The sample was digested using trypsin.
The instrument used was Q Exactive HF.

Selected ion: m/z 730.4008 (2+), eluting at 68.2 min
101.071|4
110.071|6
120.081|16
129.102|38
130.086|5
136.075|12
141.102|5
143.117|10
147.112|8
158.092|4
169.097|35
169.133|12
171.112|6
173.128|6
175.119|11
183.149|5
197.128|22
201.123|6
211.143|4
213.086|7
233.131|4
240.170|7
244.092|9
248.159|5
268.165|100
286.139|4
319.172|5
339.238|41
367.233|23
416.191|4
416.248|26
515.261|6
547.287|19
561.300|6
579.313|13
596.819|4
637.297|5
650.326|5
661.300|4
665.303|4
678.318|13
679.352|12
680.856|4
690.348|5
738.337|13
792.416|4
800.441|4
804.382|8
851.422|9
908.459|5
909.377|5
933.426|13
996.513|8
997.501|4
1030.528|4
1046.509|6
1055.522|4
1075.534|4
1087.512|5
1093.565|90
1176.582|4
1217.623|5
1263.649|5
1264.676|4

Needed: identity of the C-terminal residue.
K = lysine.

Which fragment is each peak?
120.081	Imm-F
129.102	y1-H2O
130.086	y1-NH3
136.075	Imm-Y
141.102	internal PA-CO
147.112	y1
169.097	internal PA
169.133	a2
197.128	b2
240.170	a3
248.159	y2
268.165	b3
339.238	a4
367.233	b4
416.191	internal PGFN
416.248	y4
515.261	internal PGFNV
547.287	y10^2+
561.300	y5-H2O
579.313	y5
596.819	y11^2+
678.318	internal PGFNVY
680.856	y13^2+
792.416	y7
996.513	y9
1093.565	y10

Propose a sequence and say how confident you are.
VPAVPGFNVYPATK
Match probability: 99%
Further peaks fit a co-eluting peptide: GIDQLENELESGR [z=2] - b2 171.112, y1 175.119, b3 286.139, y3 319.172, y7 804.382, y8 933.426, y9 1046.509